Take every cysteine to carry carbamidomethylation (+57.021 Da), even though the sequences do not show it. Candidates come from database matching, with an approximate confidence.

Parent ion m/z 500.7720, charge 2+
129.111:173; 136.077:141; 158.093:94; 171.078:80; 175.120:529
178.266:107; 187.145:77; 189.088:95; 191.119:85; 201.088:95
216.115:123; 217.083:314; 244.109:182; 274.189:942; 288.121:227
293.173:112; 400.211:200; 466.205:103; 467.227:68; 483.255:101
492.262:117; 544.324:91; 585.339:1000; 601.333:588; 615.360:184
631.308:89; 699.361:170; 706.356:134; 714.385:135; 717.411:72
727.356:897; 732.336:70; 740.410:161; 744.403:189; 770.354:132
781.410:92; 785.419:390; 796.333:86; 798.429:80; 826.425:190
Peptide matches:
* GWRPTEVR | 95%
Intensity explained: 49% | Bond coverage: 4 of 7 | Protein match: Dihydroxy-acid dehydratase (ilvD, Q2K9I7) | Location: 576-583 | Organism: Rhizobium etli | Neutral mass: 999.529 Da | Residues the ladder does not order: G1-W2, P4-E6
Peak labels: [(274.189, "y2"), (727.356, "b6"), (601.333, "y5"), (175.120, "y1"), (400.211, "b3"), (826.425, "b7"), (244.109, "b2"), (699.361, "a6"), (740.410, "y6-NH3"), (216.115, "a2"), (492.262, "prec-NH3²⁺"), (158.093, "y1-NH3"), (798.429, "a7")]

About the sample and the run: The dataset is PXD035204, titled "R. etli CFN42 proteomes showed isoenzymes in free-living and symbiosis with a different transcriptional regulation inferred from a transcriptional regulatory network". Biological source: Rhizobium etli CFN 42. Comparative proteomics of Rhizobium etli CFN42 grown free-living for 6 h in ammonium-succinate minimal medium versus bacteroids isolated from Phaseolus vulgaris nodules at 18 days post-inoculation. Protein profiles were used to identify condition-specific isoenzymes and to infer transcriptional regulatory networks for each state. The enzyme used for digestion was trypsin. The fragmentation method was HCD, and the measurements were made on LTQ.